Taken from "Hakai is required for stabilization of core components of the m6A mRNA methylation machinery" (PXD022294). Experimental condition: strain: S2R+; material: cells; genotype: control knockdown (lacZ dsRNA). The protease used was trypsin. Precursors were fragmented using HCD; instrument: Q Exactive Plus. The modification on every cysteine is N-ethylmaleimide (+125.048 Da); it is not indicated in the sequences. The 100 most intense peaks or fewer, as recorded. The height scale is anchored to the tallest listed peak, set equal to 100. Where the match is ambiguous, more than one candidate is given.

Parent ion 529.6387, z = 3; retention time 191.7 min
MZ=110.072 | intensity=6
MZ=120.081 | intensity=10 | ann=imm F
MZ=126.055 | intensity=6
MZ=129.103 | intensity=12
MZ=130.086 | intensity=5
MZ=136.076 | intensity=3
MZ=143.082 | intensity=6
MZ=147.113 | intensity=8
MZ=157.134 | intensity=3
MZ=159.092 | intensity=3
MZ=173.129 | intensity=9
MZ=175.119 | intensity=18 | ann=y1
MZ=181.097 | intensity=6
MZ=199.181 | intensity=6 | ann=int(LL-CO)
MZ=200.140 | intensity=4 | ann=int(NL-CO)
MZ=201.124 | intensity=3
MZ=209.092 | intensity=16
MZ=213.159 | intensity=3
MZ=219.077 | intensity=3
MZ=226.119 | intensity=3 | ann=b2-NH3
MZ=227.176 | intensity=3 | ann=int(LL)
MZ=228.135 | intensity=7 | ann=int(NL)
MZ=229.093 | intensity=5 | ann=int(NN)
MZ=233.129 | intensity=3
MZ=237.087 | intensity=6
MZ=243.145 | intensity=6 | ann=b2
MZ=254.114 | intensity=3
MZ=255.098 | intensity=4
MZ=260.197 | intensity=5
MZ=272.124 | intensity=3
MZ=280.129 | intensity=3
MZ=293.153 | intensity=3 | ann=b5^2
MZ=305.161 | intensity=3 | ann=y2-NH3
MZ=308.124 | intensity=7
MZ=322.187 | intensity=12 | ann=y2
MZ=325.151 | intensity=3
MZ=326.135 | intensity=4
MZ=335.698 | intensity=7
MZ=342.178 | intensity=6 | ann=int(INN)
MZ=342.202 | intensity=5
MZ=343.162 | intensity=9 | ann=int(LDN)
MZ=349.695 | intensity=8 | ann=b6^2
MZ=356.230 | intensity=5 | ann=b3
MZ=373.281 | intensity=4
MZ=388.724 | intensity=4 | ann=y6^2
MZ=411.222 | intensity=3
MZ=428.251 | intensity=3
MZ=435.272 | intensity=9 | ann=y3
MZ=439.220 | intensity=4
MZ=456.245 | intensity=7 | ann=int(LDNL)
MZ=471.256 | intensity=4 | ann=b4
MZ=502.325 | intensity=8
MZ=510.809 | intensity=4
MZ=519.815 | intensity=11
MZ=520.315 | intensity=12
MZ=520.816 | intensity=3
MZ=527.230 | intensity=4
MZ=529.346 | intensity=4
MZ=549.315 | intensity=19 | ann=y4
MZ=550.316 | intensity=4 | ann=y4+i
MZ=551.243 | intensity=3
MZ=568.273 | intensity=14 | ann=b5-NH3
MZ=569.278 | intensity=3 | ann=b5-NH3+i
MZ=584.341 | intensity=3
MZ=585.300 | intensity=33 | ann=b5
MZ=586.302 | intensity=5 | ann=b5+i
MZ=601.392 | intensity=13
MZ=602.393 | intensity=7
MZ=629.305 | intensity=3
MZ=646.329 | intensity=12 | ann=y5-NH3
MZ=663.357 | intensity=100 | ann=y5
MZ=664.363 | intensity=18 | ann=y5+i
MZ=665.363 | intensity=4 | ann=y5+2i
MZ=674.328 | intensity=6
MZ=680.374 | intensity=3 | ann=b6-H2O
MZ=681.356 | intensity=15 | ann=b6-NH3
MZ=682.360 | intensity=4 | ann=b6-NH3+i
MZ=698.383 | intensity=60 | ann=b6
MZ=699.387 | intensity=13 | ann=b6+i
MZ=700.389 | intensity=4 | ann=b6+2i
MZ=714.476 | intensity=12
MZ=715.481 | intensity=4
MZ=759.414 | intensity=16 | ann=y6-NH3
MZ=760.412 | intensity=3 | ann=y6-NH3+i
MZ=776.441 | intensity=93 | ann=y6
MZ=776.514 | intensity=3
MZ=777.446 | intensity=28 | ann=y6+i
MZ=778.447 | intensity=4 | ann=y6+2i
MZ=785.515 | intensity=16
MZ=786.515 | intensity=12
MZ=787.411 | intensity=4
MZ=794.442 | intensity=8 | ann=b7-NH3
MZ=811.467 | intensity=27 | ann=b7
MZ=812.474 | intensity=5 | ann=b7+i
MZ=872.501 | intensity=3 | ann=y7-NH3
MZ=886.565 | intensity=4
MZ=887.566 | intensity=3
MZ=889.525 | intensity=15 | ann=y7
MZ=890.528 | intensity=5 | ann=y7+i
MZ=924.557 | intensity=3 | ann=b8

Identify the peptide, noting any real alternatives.
NKLDNLLINNLFR
Probability: 99%
Not ruled out: nothing close

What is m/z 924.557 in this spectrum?
Peak m/z 924.557 -> b8: the first 8 residues (NKLDNLLI), charge 1+.

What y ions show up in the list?
y1, y2, y3, y4, y5, y6 and y7.